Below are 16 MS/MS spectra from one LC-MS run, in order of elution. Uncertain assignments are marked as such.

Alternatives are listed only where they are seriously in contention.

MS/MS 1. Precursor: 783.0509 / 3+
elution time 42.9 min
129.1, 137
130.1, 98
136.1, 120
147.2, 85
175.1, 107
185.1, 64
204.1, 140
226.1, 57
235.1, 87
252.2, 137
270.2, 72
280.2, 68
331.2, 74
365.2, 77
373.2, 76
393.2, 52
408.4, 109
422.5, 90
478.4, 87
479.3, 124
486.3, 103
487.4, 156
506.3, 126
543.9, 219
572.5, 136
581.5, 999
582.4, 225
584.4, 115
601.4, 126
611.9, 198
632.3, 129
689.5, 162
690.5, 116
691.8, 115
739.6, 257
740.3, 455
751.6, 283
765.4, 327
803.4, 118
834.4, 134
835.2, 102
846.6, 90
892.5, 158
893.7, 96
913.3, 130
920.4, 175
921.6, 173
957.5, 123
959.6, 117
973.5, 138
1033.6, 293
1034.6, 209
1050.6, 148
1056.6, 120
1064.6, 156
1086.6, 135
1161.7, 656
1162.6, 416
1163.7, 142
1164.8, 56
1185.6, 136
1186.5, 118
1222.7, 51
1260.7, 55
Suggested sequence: EFPEETETPATRGRALGQPCR isolated at M+2 (prob. 0.45)
Measured neutral mass: 2346.131 Da (M+2 peak)
Peaks accounted for: 175.1 y1; 373.2 y7(2+); 957.5 y9; 479.3 y9(2+); 691.8 y13(2+); 739.6 y20(3+); 632.3 b5; 834.4 a7; 252.2 y4(2+) or b4(2+)

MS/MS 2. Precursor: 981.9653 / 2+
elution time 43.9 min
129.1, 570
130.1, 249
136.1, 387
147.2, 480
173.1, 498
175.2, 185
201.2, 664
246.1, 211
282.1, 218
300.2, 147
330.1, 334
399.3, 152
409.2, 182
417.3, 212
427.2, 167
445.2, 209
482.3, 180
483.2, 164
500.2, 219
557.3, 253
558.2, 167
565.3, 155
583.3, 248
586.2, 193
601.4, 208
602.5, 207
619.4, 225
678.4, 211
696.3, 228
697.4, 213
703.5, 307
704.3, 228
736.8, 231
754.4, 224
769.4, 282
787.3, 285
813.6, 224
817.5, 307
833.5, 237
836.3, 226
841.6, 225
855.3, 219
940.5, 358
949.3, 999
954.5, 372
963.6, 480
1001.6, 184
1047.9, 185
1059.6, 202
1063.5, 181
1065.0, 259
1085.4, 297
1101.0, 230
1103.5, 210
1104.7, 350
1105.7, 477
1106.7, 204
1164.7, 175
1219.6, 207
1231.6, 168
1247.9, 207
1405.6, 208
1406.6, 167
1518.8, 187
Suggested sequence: SLESTTLTEKEGEIYC(diox)K (prob. 0.90)
Modified residues: dioxidation on C16
Calculated mass: 1961.9140 Da
Explained intensity: 41%
Measured neutral mass: 1961.916 Da
Peaks accounted for: 147.2 y1; 282.1 y2; 445.2 y3; 1001.6 y8; 1231.6 y10; 817.5 y14(2+); 201.2 b2; 330.1 b3; 417.3 b4; 619.4 b6; 833.5 b8; 1219.6 b11; 1405.6 b13; 703.5 b13(2+); 1518.8 b14; 841.6 b15(2+); 129.1 y1-H2O; 427.2 y3-H2O; 855.3 y7-H2O; 399.3 b4-H2O; 500.2 b5-H2O; 601.4 b6-H2O; 173.1 a2; 136.1 Y immonium; 1406.6 b13+i

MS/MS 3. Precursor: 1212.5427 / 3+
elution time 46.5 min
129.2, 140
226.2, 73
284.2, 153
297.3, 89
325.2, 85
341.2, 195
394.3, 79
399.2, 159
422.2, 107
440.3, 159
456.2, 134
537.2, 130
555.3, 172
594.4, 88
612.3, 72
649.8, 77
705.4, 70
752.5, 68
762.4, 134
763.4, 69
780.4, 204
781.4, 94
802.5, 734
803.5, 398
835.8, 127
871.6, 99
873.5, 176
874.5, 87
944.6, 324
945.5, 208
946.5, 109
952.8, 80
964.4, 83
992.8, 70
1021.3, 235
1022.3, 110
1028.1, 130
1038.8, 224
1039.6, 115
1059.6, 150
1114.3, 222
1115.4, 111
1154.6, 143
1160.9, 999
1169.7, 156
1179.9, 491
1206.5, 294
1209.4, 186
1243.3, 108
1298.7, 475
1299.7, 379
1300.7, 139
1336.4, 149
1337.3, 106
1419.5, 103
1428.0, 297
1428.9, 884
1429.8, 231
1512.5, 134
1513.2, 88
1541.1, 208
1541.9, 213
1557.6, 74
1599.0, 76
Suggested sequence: unassigned
Measured neutral mass: 3634.606 Da

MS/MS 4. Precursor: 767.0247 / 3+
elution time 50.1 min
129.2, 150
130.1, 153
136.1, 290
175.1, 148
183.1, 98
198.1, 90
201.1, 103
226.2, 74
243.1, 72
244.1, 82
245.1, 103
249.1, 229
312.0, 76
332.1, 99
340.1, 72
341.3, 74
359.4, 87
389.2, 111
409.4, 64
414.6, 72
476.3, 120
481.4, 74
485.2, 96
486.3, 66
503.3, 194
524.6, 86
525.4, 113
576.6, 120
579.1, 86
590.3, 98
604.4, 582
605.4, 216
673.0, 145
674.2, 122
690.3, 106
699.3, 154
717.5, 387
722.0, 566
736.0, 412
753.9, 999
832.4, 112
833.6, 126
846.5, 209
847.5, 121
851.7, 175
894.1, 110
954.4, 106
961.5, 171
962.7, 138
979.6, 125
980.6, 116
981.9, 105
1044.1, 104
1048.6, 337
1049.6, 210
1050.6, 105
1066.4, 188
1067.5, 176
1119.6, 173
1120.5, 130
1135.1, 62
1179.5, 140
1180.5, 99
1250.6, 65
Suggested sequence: none found
Measured neutral mass: 2298.052 Da

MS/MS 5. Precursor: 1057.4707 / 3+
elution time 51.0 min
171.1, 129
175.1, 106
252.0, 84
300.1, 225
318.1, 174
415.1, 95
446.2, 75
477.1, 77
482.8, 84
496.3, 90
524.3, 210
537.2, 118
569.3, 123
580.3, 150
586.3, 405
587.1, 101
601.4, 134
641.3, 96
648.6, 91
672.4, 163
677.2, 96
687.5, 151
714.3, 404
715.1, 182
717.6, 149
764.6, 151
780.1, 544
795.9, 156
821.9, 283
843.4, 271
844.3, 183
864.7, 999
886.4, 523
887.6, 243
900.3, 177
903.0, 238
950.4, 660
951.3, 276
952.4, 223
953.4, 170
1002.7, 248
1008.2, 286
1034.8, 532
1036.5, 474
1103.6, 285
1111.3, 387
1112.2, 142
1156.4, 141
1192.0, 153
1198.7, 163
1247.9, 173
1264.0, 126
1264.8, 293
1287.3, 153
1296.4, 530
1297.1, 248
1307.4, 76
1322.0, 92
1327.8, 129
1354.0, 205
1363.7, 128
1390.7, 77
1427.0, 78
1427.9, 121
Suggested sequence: STEFDPTTSHPVVVDMPEHNPGQMGGTM(ox)R (prob. 0.60); alternatively STEFDPTTSHPVVVDMPEHNPGQM(ox)GGTMR (prob. 0.30)
Measured neutral mass: 3169.390 Da
Peaks accounted for, assuming the first: 175.1 y1; 537.2 y5; 950.4 y9; 714.3 y13(2+); 780.1 y14(2+); 1034.8 y19(2+); 1247.9 y23(2+); 1296.4 y24(2+); 864.7 y24(3+); 1354.0 y25(2+); 903.0 y25(3+); 1427.0 y26(2+); 318.1 b3; 580.3 b5; 677.2 b6; 1111.3 b20(2+); 1287.3 y24-H2O(2+); 171.1 b2-H2O; 300.1 b3-H2O; 951.3 y9+i

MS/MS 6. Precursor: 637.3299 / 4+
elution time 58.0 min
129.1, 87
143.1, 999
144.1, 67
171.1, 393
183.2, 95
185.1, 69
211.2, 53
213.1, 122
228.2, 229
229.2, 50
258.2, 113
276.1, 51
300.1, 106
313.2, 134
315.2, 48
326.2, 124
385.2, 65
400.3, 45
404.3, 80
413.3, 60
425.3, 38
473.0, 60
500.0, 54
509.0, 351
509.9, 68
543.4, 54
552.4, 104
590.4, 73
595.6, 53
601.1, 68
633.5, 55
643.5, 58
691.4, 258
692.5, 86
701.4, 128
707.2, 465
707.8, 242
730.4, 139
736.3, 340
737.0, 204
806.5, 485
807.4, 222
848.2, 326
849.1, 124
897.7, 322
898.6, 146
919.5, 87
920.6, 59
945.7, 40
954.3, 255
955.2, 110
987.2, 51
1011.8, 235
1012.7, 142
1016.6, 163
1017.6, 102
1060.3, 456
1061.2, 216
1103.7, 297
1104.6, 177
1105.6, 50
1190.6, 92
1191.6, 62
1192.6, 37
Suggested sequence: unassigned
Measured neutral mass: 2545.290 Da

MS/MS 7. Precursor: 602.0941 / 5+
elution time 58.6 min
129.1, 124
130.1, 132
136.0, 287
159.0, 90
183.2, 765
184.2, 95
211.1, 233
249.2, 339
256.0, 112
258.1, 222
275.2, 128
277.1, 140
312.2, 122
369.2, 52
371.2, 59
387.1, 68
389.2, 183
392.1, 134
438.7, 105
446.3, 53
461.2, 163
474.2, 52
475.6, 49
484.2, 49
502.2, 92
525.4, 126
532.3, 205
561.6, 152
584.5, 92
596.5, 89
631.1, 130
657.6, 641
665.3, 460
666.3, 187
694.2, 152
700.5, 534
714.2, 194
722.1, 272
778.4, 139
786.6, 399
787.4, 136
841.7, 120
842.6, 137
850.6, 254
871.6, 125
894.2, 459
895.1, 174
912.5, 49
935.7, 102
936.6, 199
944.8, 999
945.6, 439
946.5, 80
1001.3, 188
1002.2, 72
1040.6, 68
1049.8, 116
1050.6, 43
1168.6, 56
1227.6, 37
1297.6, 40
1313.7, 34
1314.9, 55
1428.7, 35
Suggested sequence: YIDSADLEPITSQEEPVRYHEAWQK isolated at M+2 (prob. 0.99)
Modified residues: none
Calculated mass: 3003.4250 Da
Explained intensity: 59%
Measured neutral mass: 3005.434 Da (M+2 peak)
Peaks accounted for: 275.2 y2; 461.2 y3; 532.3 y4; 1313.7 y10; 657.6 y10(2+); 722.1 y11(2+); 786.6 y12(2+); 850.6 y13(2+); 894.2 y14(2+); 596.5 y14(3+); 1001.3 y16(2+); 1049.8 y17(2+); 700.5 y17(3+); 277.1 b2; 392.1 b3; 665.3 b6; 778.4 b7; 129.1 y1-H2O; 130.1 y1-NH3; 258.1 y2-NH3; 1040.6 y17-H2O(2+); 249.2 a2; 935.7 b17-H2O(2+) or y15-H2O(2+); 944.8 y15(2+) or b17(2+); 136.0 Y immonium; 159.0 W immonium; 666.3 b6+i

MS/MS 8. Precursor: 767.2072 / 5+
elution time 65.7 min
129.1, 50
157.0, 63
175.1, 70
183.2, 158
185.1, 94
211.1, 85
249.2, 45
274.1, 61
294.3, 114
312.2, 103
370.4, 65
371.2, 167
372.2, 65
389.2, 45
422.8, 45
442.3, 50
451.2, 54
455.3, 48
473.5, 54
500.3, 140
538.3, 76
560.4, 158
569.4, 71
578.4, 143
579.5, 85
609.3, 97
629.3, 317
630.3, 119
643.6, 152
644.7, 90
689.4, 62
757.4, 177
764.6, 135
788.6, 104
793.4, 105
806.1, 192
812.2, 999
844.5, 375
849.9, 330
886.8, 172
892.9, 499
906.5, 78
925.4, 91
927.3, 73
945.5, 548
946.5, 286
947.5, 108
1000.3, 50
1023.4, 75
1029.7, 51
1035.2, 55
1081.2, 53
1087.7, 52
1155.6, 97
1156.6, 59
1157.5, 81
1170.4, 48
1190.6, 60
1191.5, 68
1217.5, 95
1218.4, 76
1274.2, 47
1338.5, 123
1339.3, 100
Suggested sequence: ALEHSALAINHKLEIKYIDSADLEPITSQEEPVR isolated at M+2 (prob. 0.98)
Modified residues: none
Calculated mass: 3828.9898 Da
Explained intensity: 62%
Measured neutral mass: 3831.000 Da (M+2 peak)
Peaks accounted for: 175.1 y1; 274.1 y2; 371.2 y3; 500.3 y4; 629.3 y5; 757.4 y6; 844.5 y7; 422.8 y7(2+); 945.5 y8; 1155.6 y10; 578.4 y10(2+); 185.1 b2; 451.2 b4; 538.3 b5; 609.3 b6; 793.4 b8; 906.5 b9; 1157.5 b11; 643.6 b12(2+); 764.6 b14(2+); 1217.5 b22(2+); 1338.5 b24(2+); 892.9 b24(3+); 812.2 b22(3+) or b15-H2O(2+); 630.3 y5+i; 946.5 y8+i; 1156.6 y10+i

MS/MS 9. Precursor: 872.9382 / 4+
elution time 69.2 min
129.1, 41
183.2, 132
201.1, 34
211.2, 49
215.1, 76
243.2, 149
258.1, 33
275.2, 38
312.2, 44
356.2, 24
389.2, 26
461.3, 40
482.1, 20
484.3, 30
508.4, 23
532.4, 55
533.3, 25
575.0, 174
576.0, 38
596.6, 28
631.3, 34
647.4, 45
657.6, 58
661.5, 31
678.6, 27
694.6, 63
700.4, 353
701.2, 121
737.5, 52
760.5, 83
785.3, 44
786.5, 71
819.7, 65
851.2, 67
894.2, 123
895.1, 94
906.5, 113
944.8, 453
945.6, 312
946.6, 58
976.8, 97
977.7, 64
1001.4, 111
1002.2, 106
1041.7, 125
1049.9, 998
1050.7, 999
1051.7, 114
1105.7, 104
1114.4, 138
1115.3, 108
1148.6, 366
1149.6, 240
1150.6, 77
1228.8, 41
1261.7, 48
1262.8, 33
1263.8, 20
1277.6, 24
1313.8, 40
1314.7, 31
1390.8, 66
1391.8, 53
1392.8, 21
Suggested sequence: LEIKYIDSADLEPITSQ(deam)EEPVRYHEAWQK (prob. 0.50); alternatively LEIKYIDSADLEPITSQEEPVR(cit)YHEAWQK (prob. 0.40)
Measured neutral mass: 3487.724 Da
Peaks accounted for, assuming the first: 275.2 y2; 461.3 y3; 532.4 y4; 661.5 y5; 1313.8 y10; 657.6 y10(2+); 786.5 y12(2+); 944.8 y15(2+); 1001.4 y16(2+); 1049.9 y17(2+); 700.4 y17(3+); 1114.4 y18(2+); 1228.8 y20(2+); 243.2 b2; 356.2 b3; 484.3 b4; 647.4 b5; 760.5 b6; 1148.6 b10; 575.0 b10(2+); 1261.7 b11; 631.3 b11(2+); 1390.8 b12; 258.1 y2-NH3; 1105.7 y18-H2O(2+); 215.1 a2; 533.3 y4+i; 1149.6 b10+i; 1262.8 b11+i; 1314.7 y10+i; 1391.8 b12+i

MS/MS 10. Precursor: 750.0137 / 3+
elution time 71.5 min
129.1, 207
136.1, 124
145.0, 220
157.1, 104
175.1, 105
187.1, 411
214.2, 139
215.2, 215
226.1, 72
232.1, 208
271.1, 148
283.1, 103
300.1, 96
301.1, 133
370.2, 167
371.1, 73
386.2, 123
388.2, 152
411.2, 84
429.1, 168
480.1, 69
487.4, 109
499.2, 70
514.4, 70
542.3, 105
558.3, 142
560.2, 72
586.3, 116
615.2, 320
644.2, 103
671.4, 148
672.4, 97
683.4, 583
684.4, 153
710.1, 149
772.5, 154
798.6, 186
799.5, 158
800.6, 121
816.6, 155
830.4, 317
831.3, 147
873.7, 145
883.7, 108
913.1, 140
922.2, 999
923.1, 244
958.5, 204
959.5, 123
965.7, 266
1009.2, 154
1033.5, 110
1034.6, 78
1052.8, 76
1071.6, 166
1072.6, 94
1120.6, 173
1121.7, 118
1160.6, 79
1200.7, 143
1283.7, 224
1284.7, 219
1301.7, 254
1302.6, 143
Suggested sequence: SGSSSPDSEITELKFPSIN(deam)HD (prob. 0.99)
Modified residues: deamidation on N19
Calculated mass: 2247.0179 Da
Explained intensity: 57%
Measured neutral mass: 2247.019 Da
Peaks accounted for: 271.1 y2; 136.1 y2(2+); 386.2 y3; 499.2 y4; 586.3 y5; 683.4 y6; 830.4 y7; 958.5 y8; 480.1 y8(2+); 1071.6 y9; 1200.7 y10; 1301.7 y11; 772.5 y13(2+); 873.7 y15(2+); 922.2 y16(2+); 615.2 y16(3+); 965.7 y17(2+); 644.2 y17(3+); 1009.2 y18(2+); 1052.8 y19(2+); 145.0 b2; 232.1 b3; 710.1 b14(2+); 913.1 y16-H2O(2+); 214.2 b3-H2O; 388.2 b5-H2O; 684.4 y6+i; 831.3 y7+i; 959.5 y8+i; 1072.6 y9+i; 1302.6 y11+i

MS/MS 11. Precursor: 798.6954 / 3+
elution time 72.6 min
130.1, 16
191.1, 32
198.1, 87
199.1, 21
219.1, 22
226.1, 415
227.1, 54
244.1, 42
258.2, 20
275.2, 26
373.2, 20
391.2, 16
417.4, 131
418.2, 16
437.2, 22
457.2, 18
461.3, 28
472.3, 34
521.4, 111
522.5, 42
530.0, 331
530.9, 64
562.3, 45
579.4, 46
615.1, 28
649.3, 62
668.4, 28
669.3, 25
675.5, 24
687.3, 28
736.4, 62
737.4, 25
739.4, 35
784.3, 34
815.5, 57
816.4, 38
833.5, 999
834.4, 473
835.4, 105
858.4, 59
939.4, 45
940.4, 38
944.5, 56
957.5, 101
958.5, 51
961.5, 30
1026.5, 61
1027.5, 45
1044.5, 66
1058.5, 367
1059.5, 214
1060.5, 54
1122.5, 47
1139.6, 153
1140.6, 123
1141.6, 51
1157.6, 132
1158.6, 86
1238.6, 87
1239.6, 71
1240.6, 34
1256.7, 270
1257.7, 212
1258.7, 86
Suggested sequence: unknown
Measured neutral mass: 2393.064 Da

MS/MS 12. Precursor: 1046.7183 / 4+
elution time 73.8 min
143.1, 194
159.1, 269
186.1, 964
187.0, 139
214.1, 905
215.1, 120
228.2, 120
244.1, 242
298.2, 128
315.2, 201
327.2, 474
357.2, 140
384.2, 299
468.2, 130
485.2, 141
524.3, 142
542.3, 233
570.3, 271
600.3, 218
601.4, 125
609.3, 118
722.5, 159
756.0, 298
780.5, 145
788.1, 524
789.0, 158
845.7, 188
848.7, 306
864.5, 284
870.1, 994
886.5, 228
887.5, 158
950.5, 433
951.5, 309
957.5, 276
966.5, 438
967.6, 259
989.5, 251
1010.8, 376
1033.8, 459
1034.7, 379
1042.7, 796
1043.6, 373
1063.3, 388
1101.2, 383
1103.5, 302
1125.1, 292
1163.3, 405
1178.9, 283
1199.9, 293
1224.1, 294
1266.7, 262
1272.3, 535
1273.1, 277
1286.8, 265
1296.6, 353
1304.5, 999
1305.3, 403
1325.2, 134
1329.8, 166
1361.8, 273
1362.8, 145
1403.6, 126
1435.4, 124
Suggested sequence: NVLGWQDANSTEFDPTTSHPVVVDMPEHNPGQM(ox)GGTM(ox)R (prob. 0.30)
Measured neutral mass: 4182.844 Da
Peaks accounted for: 966.5 y9; 609.3 y11(2+); 722.5 y13(2+); 788.1 y14(2+); 1304.5 y24(2+); 870.1 y24(3+); 1361.8 y25(2+); 1435.4 y26(2+); 957.5 y26(3+); 1101.2 y30(3+); 1286.8 y35(3+); 214.1 b2; 327.2 b3; 384.2 b4; 570.3 b5; 1296.6 b24-H2O(2+); 186.1 a2; 542.3 a5; 159.1 W immonium; 967.6 y9+i

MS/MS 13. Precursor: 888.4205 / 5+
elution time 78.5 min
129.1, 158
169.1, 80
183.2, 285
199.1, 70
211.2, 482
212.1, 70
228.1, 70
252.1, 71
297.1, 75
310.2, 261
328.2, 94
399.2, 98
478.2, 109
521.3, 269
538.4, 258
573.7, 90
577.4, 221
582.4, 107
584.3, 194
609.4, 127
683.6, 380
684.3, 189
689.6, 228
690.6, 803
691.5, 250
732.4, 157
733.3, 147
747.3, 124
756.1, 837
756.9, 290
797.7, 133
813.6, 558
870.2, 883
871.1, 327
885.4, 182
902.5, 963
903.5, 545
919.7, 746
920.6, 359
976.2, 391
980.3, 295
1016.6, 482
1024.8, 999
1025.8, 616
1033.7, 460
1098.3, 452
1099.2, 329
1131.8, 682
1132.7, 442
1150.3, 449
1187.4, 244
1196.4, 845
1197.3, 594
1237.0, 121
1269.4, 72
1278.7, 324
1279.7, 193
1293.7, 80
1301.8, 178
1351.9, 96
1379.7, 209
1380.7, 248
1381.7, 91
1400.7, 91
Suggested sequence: NC(gsh)LNLKDADSTEFRPNAPVPLVIDMPEHNPGNLGGTMR (prob. 0.35)
Measured neutral mass: 4437.066 Da
Peaks accounted for: 521.3 y5; 902.5 y9; 1016.6 y10; 577.4 y11(2+); 1379.7 y13; 756.1 y14(2+); 813.6 y15(2+); 919.7 y17(2+); 976.2 y18(2+); 1024.8 y19(2+); 683.6 y19(3+); 1150.3 y32(3+); 1098.3 b17(2+); 1196.4 b19(2+); 797.7 b19(3+); 1269.4 b32(3+); 252.1 y5-H2O(2+); 690.6 b10(2+) or y13(2+); 903.5 y9+i

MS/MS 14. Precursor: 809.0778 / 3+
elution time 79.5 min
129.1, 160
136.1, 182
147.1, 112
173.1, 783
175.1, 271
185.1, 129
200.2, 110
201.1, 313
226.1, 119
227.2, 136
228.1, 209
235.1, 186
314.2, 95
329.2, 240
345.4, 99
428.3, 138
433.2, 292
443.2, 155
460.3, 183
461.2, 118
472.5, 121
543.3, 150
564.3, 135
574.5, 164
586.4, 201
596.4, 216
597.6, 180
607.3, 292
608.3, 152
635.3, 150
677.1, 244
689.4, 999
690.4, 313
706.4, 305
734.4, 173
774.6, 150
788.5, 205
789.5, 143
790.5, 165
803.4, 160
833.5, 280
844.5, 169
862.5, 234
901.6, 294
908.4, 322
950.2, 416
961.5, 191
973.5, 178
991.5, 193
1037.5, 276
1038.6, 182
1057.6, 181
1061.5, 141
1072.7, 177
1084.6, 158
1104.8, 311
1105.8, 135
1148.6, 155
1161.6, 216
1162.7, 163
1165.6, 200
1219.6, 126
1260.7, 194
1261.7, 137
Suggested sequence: TVQVVPHITDAVQEW(diox)VMNQAK (prob. 0.90)
Modified residues: dioxidation on W15
Calculated mass: 2424.2107 Da
Explained intensity: 37%
Measured neutral mass: 2424.212 Da
Peaks accounted for: 147.1 y1; 460.3 y4; 690.4 y6; 908.4 y7; 1037.5 y8; 1165.6 y9; 901.6 y15(2+); 950.2 y16(2+); 201.1 b2; 329.2 b3; 428.3 b4; 1161.6 b11; 1260.7 b12; 1104.8 b19(2+); 129.1 y1-H2O; 200.2 y2-H2O; 173.1 a2; 803.4 precursor-H2O(3+); 1038.6 y8+i; 1261.7 b12+i

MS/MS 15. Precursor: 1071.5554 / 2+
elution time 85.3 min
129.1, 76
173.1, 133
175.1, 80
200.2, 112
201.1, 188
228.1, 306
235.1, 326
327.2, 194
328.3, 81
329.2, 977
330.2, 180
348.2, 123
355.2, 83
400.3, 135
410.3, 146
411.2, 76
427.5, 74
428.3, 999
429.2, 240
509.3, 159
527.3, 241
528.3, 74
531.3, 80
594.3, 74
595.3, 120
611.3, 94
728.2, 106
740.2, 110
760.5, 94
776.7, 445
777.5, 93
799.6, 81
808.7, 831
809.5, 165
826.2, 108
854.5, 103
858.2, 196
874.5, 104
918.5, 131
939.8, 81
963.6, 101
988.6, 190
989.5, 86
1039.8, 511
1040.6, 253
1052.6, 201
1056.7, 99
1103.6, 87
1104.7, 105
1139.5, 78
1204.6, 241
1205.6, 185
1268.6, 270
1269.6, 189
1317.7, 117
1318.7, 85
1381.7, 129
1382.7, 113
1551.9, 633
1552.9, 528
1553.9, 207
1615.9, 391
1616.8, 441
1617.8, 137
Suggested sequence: TVQVVPHITDAIQEW(kyn)VM(ox)R (prob. 0.85)
Modified residues: oxidation to kynurenine on W15 and oxidation on M17
Calculated mass: 2141.0939 Da
Explained intensity: 48%
Measured neutral mass: 2141.096 Da
Peaks accounted for: 175.1 y1; 611.3 y4; 1052.6 y8; 1268.6 y10; 1381.7 y11; 1615.9 y13; 808.7 y13(2+); 858.2 y14(2+); 201.1 b2; 329.2 b3; 428.3 b4; 527.3 b5; 874.5 b8; 594.3 y4-NH3; 799.6 y13-H2O(2+); 410.3 b4-H2O; 509.3 b5-H2O; 173.1 a2; 400.3 a4; 429.2 b4+i; 528.3 b5+i; 1269.6 y10+i; 1382.7 y11+i; 1616.8 y13+i

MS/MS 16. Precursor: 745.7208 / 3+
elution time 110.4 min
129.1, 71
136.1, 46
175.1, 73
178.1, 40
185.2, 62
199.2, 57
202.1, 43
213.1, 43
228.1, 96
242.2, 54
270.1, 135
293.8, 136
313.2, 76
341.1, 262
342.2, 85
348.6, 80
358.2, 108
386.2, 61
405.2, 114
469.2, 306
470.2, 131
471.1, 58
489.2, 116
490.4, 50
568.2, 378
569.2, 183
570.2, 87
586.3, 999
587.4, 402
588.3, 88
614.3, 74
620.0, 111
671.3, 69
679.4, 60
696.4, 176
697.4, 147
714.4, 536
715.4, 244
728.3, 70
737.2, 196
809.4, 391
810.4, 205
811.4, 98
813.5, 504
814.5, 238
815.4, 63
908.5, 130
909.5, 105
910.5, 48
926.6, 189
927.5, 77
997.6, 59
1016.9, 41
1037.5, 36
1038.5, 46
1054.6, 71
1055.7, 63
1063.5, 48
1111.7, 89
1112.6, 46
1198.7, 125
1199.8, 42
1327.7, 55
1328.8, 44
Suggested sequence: KLPQFCAHLCN(deam)AVIGYLSTR (prob. 0.40); alternatively KLPQ(deam)FCAHLCNAVIGYLSTR (prob. 0.15)
Measured neutral mass: 2234.141 Da
Peaks accounted for, assuming the first: 175.1 y1; 696.4 y6; 348.6 y6(2+); 809.4 y7; 405.2 y7(2+); 908.5 y8; 997.6 y18(2+); 242.2 b2; 614.3 b5; 1038.5 b9; 1327.7 b12; 679.4 y6-NH3; 620.0 b11-H2O(2+); 586.3 a5; 136.1 Y immonium; 810.4 y7+i; 1328.8 b12+i

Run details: The sample derives from Homo sapiens. The sample: strain: HEK293T; material: cells; extract: GFP-Trap immunoprecipitate, on-bead tryptic digest. The protein sample was treated with trypsin for digestion. Recorded with HCD fragmentation (instrument: Orbitrap Fusion). Low-resolution MS/MS; allow 0.5 m/z on fragment masses.